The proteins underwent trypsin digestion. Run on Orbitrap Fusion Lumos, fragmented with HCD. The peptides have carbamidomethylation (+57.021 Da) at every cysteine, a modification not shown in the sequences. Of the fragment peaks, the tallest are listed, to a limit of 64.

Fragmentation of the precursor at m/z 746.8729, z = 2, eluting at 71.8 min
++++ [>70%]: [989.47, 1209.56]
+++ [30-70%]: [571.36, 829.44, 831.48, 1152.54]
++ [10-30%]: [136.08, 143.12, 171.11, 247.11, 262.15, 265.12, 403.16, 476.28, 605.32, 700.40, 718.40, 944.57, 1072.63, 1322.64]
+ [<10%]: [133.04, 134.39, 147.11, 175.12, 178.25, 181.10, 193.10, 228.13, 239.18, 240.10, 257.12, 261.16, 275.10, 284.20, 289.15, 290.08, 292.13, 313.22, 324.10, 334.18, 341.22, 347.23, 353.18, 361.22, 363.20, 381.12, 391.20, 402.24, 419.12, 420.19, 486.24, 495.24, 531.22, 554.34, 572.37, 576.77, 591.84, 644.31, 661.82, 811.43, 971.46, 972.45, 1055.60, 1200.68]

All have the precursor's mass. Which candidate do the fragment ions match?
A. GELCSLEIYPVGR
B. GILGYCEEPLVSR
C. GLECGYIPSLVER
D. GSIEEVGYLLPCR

Answer B: GILGYCEEPLVSR. b and y ions with a match: 1 for A, 16 for B, 5 for C and 1 for D.

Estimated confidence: 0.90
Fragment annotation: [(1209.56, "y10"), (989.47, "y8"), (571.36, "y5"), (829.44, "y7"), (1152.54, "y9"), (700.40, "y6"), (143.12, "a2"), (136.08, "imm. Y"), (262.15, "y2"), (1322.64, "y11"), (171.11, "b2"), (495.24, "y8++"), (341.22, "b4"), (284.20, "b3"), (175.12, "y1"), (361.22, "y3"), (290.08, "int(CE)"), (661.82, "y11++"), (972.45, "y8-NH3"), (324.10, "int(YC)"), (133.04, "imm. C(cam)"), (811.43, "y7-H2O"), (381.12, "int(GYC)"), (576.77, "y9++"), (971.46, "y8-H2O"), (486.24, "y8-H2O++"), (313.22, "a4"), (334.18, "int(LGY)")]
Further peaks fit a co-eluting peptide: EYQQILIEESIK, charge 2, m/z 746.90; its peaks: y1 147.11, y3 347.23, y5 605.32, y6 718.40, y7 831.48, y8 944.57, y9 1072.63, y10 1200.68